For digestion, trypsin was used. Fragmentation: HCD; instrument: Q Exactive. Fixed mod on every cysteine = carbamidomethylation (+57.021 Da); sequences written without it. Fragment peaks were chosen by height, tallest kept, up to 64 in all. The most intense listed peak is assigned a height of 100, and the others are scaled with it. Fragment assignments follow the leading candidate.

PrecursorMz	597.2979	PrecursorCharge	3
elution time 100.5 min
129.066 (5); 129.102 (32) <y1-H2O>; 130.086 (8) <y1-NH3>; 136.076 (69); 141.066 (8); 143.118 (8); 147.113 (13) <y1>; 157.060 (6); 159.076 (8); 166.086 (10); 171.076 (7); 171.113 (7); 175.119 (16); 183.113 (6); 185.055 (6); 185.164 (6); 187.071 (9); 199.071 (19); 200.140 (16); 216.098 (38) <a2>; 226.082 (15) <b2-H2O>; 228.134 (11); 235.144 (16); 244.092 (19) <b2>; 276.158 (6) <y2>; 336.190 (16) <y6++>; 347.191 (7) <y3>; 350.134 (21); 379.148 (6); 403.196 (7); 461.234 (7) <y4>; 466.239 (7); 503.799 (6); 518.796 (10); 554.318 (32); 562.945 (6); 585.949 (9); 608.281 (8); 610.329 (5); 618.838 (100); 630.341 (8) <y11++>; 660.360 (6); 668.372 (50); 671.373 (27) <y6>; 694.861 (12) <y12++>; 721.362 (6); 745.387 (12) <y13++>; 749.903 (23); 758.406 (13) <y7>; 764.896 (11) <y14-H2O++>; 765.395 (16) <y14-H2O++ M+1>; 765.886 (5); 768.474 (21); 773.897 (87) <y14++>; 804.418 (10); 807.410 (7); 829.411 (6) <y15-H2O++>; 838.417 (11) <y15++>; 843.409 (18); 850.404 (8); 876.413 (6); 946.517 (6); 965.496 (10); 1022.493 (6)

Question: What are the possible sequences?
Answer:
#1 NEGTERPFTSPLNAEK (0.99)

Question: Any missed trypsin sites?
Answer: No site was missed.